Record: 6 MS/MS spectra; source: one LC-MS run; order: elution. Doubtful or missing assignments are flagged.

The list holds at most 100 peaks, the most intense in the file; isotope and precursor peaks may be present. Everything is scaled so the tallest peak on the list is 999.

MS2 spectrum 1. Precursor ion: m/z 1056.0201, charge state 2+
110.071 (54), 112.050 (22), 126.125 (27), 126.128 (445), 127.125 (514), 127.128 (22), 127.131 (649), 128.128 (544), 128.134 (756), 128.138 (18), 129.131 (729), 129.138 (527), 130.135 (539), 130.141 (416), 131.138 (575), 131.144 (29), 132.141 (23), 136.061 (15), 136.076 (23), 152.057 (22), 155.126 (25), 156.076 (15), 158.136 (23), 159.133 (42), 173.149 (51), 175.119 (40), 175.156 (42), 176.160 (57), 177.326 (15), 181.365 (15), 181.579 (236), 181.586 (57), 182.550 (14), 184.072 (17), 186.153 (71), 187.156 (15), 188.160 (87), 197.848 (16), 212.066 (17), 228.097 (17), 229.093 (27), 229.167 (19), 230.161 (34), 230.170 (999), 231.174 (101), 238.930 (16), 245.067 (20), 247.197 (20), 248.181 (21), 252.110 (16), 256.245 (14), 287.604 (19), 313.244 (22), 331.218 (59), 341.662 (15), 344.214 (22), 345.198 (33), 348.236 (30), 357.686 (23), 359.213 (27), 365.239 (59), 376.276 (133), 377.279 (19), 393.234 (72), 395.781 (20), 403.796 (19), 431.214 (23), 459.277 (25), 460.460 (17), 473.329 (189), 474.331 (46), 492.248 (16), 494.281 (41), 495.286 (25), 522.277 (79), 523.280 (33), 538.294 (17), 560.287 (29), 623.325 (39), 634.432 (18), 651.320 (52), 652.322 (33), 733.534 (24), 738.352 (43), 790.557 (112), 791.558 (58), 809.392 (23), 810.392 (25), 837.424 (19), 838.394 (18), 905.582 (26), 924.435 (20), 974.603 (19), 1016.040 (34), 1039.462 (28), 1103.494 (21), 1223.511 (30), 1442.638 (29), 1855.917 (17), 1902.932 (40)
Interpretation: [+229.1629]-YEESANDS[+79.9663]DGK[+229.1629]K[+229.1629] isolated at M+1 (confident, 99%)
Peak labels: 230.170 -> intact tag, 128.134 -> reporter ion, 129.131 -> reporter ion, 127.131 -> reporter ion, 131.138 -> reporter ion, 128.128 -> reporter ion, 130.135 -> reporter ion, 129.138 -> reporter ion, 127.125 -> reporter ion, 126.128 -> reporter ion, 130.141 -> reporter ion, 376.276 -> y1, 790.557 -> y3, 231.174 -> intact tag 13C, 522.277 -> b2, 393.234 -> b1, 365.239 -> a1, 791.558 -> y3 13C, 651.320 -> b3, 738.352 -> b4, 494.281 -> a2, 623.325 -> a3, 652.322 -> b3 13C, 523.280 -> b2 13C, 131.144 -> reporter ion, 126.125 -> reporter ion, 905.582 -> y4, 495.286 -> a2 13C, 810.392 -> b5 13C, 733.534 -> y2, 132.141 -> reporter ion 13C, 809.392 -> b5, 136.076 -> Y immonium, 127.128 -> reporter ion, 377.279 -> y1 13C, 974.603 -> y5-H3PO4, 128.138 -> reporter ion

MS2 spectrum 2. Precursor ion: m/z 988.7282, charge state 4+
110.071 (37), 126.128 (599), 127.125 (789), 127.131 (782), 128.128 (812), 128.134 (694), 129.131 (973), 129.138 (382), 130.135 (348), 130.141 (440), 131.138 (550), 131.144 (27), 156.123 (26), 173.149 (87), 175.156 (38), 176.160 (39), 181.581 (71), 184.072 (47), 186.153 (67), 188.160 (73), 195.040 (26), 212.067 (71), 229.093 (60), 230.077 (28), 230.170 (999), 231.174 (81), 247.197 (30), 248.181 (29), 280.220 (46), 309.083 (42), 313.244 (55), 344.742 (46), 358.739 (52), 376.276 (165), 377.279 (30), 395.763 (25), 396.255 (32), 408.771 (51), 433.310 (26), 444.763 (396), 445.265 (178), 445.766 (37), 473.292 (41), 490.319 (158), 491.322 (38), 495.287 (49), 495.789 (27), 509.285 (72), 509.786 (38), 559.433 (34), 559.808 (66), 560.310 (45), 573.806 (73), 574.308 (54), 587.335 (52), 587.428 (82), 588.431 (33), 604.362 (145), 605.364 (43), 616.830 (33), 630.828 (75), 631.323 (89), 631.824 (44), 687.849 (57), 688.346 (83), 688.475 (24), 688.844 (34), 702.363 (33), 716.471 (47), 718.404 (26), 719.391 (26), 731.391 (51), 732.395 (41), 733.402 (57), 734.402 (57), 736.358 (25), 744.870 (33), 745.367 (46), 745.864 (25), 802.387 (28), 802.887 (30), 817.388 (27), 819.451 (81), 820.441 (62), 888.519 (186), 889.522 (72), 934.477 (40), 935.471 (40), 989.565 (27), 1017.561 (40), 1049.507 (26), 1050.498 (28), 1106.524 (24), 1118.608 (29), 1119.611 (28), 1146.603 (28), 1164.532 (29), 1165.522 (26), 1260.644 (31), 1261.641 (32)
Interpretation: [+229.1629]-K[+229.1629]EGDEENN[+0.9840]NNNNNEEINK[+229.1629]DDDTNNNK[+229.1629] (unlikely, 35%); else [+229.1629]-K[+229.1629]EGDEENNNN[+0.9840]NNNEEINK[+229.1629]DDDTNNNK[+229.1629] (unlikely, 20%); else [+229.1629]-K[+229.1629]EGDEENNN[+0.9840]NNNNEEINK[+229.1629]DDDTNNNK[+229.1629] (unlikely, 10%); else [+229.1629]-K[+229.1629]EGDEEN[+0.9840]NNNNNNEEINK[+229.1629]DDDTNNNK[+229.1629] (unlikely, 10%); else something unlisted (unlikely, 25%)
Peak labels (top candidate): 230.170 -> intact tag, 129.131 -> reporter ion, 128.128 -> reporter ion, 127.125 -> reporter ion, 127.131 -> reporter ion, 128.134 -> reporter ion, 126.128 -> reporter ion, 131.138 -> reporter ion, 130.141 -> reporter ion, 444.763 -> b4++, 129.138 -> reporter ion, 130.135 -> reporter ion, 888.519 -> b4, 445.265 -> b4++ 13C, 376.276 -> y1, 490.319 -> y2, 604.362 -> y3, 688.346 -> b8++, 587.428 -> b1, 819.451 -> y5, 231.174 -> intact tag 13C, 630.828 -> b7++, 573.806 -> b6++, 889.522 -> b4 13C, 509.285 -> b5++, 229.093 -> int. NN, 574.308 -> b6++ 13C, 587.335 -> y3-NH3, 358.739 -> b2++, 716.471 -> b2, 745.367 -> b9++, 605.364 -> y3 13C, 473.292 -> y2-NH3, 934.477 -> y6, 1017.561 -> b5, 491.322 -> y2 13C, 509.786 -> b5++ 13C, 445.766 -> b4++ 13C2, 559.433 -> a1, 688.844 -> b8++ 13C, 588.431 -> b1 13C, 702.363 -> int. NK[+229.1629]DD, 1261.641 -> b7 13C, 1260.644 -> b7, 802.887 -> b10++ 13C, 377.279 -> y1 13C, 1164.532 -> y8, 1118.608 -> a6, 1146.603 -> b6, 1119.611 -> a6 13C, 802.387 -> b10++, 230.077 -> int. NN[+0.9840], 989.565 -> a5, 131.144 -> reporter ion, 718.404 -> y4, 1049.507 -> y7, 745.864 -> b9++ 13C, 736.358 -> b9-H2O++, 688.475 -> a2

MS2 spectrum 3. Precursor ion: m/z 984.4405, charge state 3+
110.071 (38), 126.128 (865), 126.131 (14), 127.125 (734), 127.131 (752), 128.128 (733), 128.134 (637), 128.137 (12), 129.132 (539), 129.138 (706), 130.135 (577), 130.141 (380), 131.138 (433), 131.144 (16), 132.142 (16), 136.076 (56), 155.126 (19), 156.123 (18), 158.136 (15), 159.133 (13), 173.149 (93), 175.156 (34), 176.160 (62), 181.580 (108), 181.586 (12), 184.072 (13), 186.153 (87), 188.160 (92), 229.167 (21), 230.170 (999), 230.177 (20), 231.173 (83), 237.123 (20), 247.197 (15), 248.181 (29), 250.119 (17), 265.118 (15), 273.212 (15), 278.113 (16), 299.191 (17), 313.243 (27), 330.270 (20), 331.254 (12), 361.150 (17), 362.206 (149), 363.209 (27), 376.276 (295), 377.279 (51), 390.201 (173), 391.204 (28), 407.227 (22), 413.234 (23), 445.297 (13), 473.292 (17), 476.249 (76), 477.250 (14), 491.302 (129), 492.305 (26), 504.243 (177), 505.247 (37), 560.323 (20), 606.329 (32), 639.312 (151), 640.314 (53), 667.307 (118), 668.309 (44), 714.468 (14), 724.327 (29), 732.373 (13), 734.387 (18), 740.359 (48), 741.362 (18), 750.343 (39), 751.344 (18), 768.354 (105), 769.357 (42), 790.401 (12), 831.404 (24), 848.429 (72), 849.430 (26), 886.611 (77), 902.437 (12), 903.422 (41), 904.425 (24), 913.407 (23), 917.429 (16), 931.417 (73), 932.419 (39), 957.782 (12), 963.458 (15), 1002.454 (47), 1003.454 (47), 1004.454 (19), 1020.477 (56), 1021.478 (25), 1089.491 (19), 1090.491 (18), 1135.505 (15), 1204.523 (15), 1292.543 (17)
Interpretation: [+229.1629]-C[+57.0215]NYTYASS[+79.9663]DSK[+229.1629]DGDNQDDK[+229.1629] isolated at M+1 (possible, 45%); else [+229.1629]-C[+57.0215]NYTYASSDS[+79.9663]K[+229.1629]DGDNQDDK[+229.1629] isolated at M+1 (possible, 45%); else [+229.1629]-C[+57.0215]NYTYAS[+79.9663]SDSK[+229.1629]DGDNQDDK[+229.1629] isolated at M+1 (unlikely, 5%)
Peak labels (top candidate): 230.170 -> intact tag, 126.128 -> reporter ion, 127.131 -> reporter ion, 127.125 -> reporter ion, 128.128 -> reporter ion, 129.138 -> reporter ion, 128.134 -> reporter ion, 130.135 -> reporter ion, 129.132 -> reporter ion, 131.138 -> reporter ion, 130.141 -> reporter ion, 376.276 -> y1, 504.243 -> b2, 390.201 -> b1, 639.312 -> a3, 362.206 -> a1, 491.302 -> y2, 667.307 -> b3, 768.354 -> b4, 231.173 -> intact tag 13C, 476.249 -> a2, 931.417 -> b5, 848.429 -> y5, 136.076 -> Y immonium, 1020.477 -> y7, 640.314 -> a3 13C, 377.279 -> y1 13C, 740.359 -> a4, 1003.454 -> y7-NH3, 1002.454 -> b6, 668.309 -> b3 13C, 769.357 -> b4 13C, 903.422 -> a5, 932.419 -> b5 13C, 750.343 -> b4-H2O, 505.247 -> b2 13C, 606.329 -> y3, 391.204 -> b1 13C, 363.209 -> a1 13C, 849.430 -> y5 13C, 492.305 -> y2 13C, 1021.478 -> y7 13C, 904.425 -> a5 13C, 831.404 -> y5-NH3, 913.407 -> b5-H2O, 237.123 -> int. YT-CO, 560.323 -> int. DSK[+229.1629], 1089.491 -> b7, 1004.454 -> y7-NH3 13C, 751.344 -> b4-H2O 13C, 734.387 -> y4, 741.362 -> a4 13C, 1090.491 -> b7 13C, 473.292 -> y2-H2O, 250.119 -> int. NY-CO, 132.142 -> reporter ion 13C, 131.144 -> reporter ion, 278.113 -> int. NY, 265.118 -> int. YT, 1135.505 -> y8, 963.458 -> y6, 477.250 -> a2 13C, 126.131 -> reporter ion, 445.297 -> int. SK[+229.1629], 128.137 -> reporter ion, 790.401 -> y10++

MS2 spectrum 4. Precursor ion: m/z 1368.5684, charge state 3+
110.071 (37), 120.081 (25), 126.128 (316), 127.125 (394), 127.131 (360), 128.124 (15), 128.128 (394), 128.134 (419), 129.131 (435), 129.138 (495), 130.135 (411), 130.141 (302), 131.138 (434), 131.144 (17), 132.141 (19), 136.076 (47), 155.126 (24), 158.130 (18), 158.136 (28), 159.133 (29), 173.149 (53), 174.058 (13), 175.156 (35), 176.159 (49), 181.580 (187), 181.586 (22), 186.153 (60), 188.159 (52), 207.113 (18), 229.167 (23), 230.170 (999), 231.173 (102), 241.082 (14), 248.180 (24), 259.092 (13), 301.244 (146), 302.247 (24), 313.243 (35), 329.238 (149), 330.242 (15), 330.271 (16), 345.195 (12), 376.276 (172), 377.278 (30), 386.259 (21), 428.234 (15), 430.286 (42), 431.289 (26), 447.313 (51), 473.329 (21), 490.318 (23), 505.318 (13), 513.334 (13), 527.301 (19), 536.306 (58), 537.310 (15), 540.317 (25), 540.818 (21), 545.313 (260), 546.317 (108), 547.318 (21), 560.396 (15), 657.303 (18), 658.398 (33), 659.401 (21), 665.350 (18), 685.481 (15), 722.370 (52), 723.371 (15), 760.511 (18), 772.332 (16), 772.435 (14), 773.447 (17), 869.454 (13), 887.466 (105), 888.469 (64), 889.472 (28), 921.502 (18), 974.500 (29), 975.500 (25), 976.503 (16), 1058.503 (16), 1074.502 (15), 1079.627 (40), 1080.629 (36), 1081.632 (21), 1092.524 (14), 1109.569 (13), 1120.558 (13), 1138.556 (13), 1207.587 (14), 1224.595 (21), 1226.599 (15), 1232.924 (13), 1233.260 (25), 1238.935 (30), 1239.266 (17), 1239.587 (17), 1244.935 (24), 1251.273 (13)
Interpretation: [+229.1629]-VTDLNDSYSFLNS[+79.9663]S[+79.9663]RS[+79.9663]S[+79.9663]DEENDK[+229.1629]GEC[+57.0215]K[+229.1629] (possible, 40%); else something unlisted (possible, 60%)
Peak labels: 230.170 -> intact tag, 129.138 -> reporter ion, 129.131 -> reporter ion, 131.138 -> reporter ion, 128.134 -> reporter ion, 130.135 -> reporter ion, 127.125 -> reporter ion, 128.128 -> reporter ion, 127.131 -> reporter ion, 126.128 -> reporter ion, 130.141 -> reporter ion, 545.313 -> b3, 376.276 -> y1, 329.238 -> b1, 301.244 -> a1, 546.317 -> b3 13C, 887.466 -> b6, 231.173 -> intact tag 13C, 888.469 -> b6 13C, 536.306 -> y2, 722.370 -> y4, 136.076 -> Y immonium, 430.286 -> b2, 1079.627 -> y5, 1080.629 -> y5 13C, 658.398 -> b4, 377.278 -> y1 13C, 974.500 -> b7, 889.472 -> b6 13C2, 431.289 -> b2 13C, 120.081 -> F immonium, 540.317 -> y5++, 975.500 -> b7 13C, 1244.935 -> y15-NH3++, 302.247 -> a1 13C, 547.318 -> b3 13C2, 659.401 -> b4 13C, 1081.632 -> y5 13C2, 1224.595 -> b9, 540.818 -> y5++ 13C, 527.301 -> b3-H2O, 132.141 -> reporter ion 13C, 665.350 -> y3, 131.144 -> reporter ion, 976.503 -> b7 13C2, 537.310 -> y2 13C, 128.124 -> reporter ion, 330.242 -> b1 13C, 723.371 -> y4 13C, 772.435 -> b5, 869.454 -> b6-H2O

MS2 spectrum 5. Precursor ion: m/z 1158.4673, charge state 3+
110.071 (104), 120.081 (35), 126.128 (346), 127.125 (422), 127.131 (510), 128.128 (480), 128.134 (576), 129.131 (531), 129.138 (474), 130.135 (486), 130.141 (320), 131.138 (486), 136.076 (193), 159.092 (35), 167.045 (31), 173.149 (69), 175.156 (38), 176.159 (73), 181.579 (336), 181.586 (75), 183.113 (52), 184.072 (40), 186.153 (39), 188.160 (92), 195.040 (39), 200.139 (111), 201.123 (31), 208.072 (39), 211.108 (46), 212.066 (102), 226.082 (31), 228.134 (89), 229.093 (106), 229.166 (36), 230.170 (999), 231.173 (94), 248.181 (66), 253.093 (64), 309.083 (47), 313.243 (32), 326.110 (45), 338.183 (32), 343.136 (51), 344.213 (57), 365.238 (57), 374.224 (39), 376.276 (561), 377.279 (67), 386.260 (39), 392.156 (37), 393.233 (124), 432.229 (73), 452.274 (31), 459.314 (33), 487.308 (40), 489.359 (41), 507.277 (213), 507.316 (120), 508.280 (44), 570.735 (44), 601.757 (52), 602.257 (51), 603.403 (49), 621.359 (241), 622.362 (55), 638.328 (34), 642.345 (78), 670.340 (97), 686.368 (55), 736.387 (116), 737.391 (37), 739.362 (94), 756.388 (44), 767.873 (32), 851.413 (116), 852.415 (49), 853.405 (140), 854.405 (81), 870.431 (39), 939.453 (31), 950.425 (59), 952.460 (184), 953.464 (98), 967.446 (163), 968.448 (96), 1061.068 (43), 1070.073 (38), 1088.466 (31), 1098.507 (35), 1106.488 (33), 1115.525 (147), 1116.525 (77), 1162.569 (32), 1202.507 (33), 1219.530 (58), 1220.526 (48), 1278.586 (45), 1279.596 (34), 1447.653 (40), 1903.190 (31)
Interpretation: [+229.1629]-YNYS[+79.9663]NNS[+79.9663]S[+79.9663]NININNNYYTDDNMK[+229.1629] (probable, 95%)
Peak labels: 230.170 -> intact tag, 128.134 -> reporter ion, 376.276 -> y1, 129.131 -> reporter ion, 127.131 -> reporter ion, 130.135 -> reporter ion, 131.138 -> reporter ion, 128.128 -> reporter ion, 129.138 -> reporter ion, 127.125 -> reporter ion, 126.128 -> reporter ion, 130.141 -> reporter ion, 621.359 -> y3, 507.277 -> b2, 136.076 -> Y immonium, 952.460 -> y6, 967.446 -> b6-H3PO4, 1115.525 -> y7, 853.405 -> b5-H3PO4, 393.233 -> b1, 507.316 -> y2, 736.387 -> y4, 851.413 -> y5, 953.464 -> y6 13C, 670.340 -> b3, 968.448 -> b6-H3PO4 13C, 739.362 -> b4-H3PO4, 231.173 -> intact tag 13C, 854.405 -> b5-H3PO4 13C, 642.345 -> a3, 1116.525 -> y7 13C, 377.279 -> y1 13C, 365.238 -> a1, 622.362 -> y3 13C, 343.136 -> int. NNN, 852.415 -> y5 13C, 1278.586 -> y8, 508.280 -> b2 13C, 392.156 -> int. NNY, 737.391 -> y4 13C, 1098.507 -> y7-NH3, 1279.596 -> y8 13C

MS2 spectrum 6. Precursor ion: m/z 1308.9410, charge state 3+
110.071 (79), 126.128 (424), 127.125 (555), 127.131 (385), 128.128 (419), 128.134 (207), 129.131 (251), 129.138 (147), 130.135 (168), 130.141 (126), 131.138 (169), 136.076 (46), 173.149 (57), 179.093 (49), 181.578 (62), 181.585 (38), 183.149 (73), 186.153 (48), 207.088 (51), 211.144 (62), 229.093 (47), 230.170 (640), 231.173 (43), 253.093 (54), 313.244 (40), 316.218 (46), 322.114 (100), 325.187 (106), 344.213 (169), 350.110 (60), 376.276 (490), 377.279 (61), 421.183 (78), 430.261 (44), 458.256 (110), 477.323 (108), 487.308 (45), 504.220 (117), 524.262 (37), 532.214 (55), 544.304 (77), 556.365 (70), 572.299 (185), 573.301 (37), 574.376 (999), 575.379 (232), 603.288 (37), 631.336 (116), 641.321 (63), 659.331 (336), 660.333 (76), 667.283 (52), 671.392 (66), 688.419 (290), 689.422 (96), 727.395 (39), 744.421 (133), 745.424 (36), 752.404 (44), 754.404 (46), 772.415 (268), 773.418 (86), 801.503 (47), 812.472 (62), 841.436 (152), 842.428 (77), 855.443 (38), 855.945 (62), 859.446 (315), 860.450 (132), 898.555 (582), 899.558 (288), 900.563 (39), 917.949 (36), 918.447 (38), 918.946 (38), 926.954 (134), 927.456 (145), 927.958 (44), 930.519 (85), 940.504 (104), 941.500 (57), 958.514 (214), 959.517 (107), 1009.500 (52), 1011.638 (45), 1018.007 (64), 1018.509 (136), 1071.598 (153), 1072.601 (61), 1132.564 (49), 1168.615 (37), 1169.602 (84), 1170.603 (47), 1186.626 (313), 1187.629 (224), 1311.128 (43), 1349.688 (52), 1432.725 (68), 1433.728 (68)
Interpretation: [+229.1629]-NNNSISVLDYT[+79.9663]VS[+79.9663]HDVT[+79.9663]LDENNIPLNPTK[+229.1629] (likely, 80%); else something unlisted (unlikely, 20%)
Peak labels: 574.376 -> y3, 230.170 -> intact tag, 898.555 -> y6, 127.125 -> reporter ion, 376.276 -> y1, 126.128 -> reporter ion, 128.128 -> reporter ion, 127.131 -> reporter ion, 659.331 -> b4, 859.446 -> b6, 1186.626 -> b9, 688.419 -> y4, 899.558 -> y6 13C, 772.415 -> b5, 129.131 -> reporter ion, 575.379 -> y3 13C, 1187.629 -> b9 13C, 958.514 -> b7, 128.134 -> reporter ion, 572.299 -> b3, 131.138 -> reporter ion, 344.213 -> b1, 130.135 -> reporter ion, 1071.598 -> b8, 841.436 -> b6-H2O, 129.138 -> reporter ion, 744.421 -> a5, 860.450 -> b6 13C, 130.141 -> reporter ion, 631.336 -> a4, 458.256 -> b2, 477.323 -> y2, 959.517 -> b7 13C, 325.187 -> int. NIP, 940.504 -> b7-H2O, 689.422 -> y4 13C, 773.418 -> b5 13C, 930.519 -> a7, 1169.602 -> b9-NH3, 110.071 -> H immonium, 842.428 -> b6-NH3, 544.304 -> a3, 660.333 -> b4 13C, 183.149 -> int. IP-CO, 556.365 -> y3-H2O, 1432.725 -> b11-H3PO4, 1433.728 -> b11-H3PO4 13C, 671.392 -> y4-NH3, 641.321 -> b4-H2O, 211.144 -> int. IP, 377.279 -> y1 13C, 1072.601 -> b8 13C, 941.500 -> b7-H2O 13C, 253.093 -> int. HD, 1349.688 -> b10, 801.503 -> y5, 229.093 -> int. NN, 1170.603 -> b9-NH3 13C, 136.076 -> Y immonium, 316.218 -> a1, 754.404 -> b5-H2O, 1011.638 -> y7, 430.261 -> a2, 231.173 -> intact tag 13C, 900.563 -> y6 13C2, 1168.615 -> b9-H2O, 573.301 -> b3 13C, 745.424 -> a5 13C

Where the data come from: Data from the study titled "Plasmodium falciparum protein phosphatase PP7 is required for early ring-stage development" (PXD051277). Organism: Plasmodium falciparum 3D7. The sample: strain: 3D7 DiCre PP7-HA:loxP; material: schizonts (saponin-lysed parasite pellet); medium: RPMI 1640 with Albumax II in human erythrocytes; extract: SMOAC phosphopeptide enrichment, basic reversed-phase fractionation; tmt channels: vehicle (DMSO) vs rapamycin-induced PP7 disruption, 5 each; fraction: fraction 4. Digestion of the proteins employed trypsin. MS instrument: Orbitrap Eclipse | fragmentation: HCD.